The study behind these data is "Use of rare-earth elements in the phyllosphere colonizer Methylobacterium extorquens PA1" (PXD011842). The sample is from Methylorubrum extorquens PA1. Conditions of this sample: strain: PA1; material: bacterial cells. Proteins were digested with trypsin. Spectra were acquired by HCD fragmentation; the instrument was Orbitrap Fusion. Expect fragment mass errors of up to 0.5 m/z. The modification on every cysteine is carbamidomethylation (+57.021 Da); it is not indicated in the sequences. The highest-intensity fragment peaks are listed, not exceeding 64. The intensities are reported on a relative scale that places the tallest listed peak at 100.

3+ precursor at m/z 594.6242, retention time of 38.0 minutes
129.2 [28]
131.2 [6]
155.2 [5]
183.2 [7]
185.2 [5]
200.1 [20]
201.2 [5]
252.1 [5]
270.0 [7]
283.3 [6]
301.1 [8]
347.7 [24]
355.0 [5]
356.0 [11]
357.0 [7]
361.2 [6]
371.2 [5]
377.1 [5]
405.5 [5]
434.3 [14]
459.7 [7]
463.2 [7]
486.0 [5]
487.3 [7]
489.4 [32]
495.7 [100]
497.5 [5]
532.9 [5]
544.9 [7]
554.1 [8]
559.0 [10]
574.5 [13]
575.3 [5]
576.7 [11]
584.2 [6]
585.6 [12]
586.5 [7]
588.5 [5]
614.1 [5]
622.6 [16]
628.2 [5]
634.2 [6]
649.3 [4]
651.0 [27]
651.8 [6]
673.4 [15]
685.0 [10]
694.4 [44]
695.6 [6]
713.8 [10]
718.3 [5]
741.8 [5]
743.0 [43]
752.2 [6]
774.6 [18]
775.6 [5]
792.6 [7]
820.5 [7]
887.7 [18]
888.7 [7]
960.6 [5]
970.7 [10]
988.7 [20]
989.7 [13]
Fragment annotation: 694.4 y5, 347.7 y5^2, 489.4 y8^2, 554.1 y9^2, 622.6 y10^2, 651.0 y11^2, 434.3 y11^3, 743.0 y13^2, 495.7 y13^3, 487.3 b10^2
First choice: (pyro)-QSVPSGHEPADYVTRR (confidence 0.99)
Modified residues: cyclisation to pyroglutamate on the N-terminus
Elemental formula: C76H116N24O26
Mass error: +0.8 ppm
Explained intensity: 42%
Residues the ladder does not order: Q1-V3, P4-S5, P9-A10, Y12-R16